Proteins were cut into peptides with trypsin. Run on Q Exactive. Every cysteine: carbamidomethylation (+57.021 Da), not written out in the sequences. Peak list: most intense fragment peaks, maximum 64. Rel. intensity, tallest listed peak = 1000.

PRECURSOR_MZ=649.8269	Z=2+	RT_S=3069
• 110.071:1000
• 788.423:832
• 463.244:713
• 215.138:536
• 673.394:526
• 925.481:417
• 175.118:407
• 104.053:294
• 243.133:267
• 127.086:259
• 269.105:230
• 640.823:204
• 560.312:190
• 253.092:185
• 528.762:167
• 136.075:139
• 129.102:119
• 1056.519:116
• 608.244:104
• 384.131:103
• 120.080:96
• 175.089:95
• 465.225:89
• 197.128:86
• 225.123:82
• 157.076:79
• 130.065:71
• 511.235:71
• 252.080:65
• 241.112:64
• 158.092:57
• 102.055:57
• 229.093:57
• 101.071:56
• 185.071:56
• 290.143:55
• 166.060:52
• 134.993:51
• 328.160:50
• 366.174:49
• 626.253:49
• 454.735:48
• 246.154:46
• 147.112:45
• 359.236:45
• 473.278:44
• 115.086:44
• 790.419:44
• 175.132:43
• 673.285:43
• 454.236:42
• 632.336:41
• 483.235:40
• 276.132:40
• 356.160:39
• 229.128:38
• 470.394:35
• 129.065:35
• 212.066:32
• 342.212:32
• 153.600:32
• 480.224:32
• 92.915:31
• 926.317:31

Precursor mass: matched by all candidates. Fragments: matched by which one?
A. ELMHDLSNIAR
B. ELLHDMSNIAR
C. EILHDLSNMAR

It is A, ELMHDLSNIAR.

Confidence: 0.99
Marked peaks: 175.118 y1, 246.154 y2, 359.236 y3, 473.278 y4, 560.312 y5, 673.394 y6, 788.423 y7, 925.481 y8, 463.244 y8^2, 1056.519 y9, 528.762 y9^2, 243.133 b2, 511.235 b4, 626.253 b5, 158.092 y1-NH3, 229.128 y2-NH3, 342.212 y3-NH3, 454.236 y8-H2O^2, 454.735 y8-NH3^2, 225.123 b2-H2O, 356.160 b3-H2O, 608.244 b5-H2O, 102.055 a1, 215.138 a2, 483.235 a4, 640.823 precursor-H2O^2, 241.112 internal MH-CO, 253.092 internal HD, 269.105 internal MH, 366.174 internal HDL, 384.131 internal MHD, 104.053 imm M, 110.071 imm H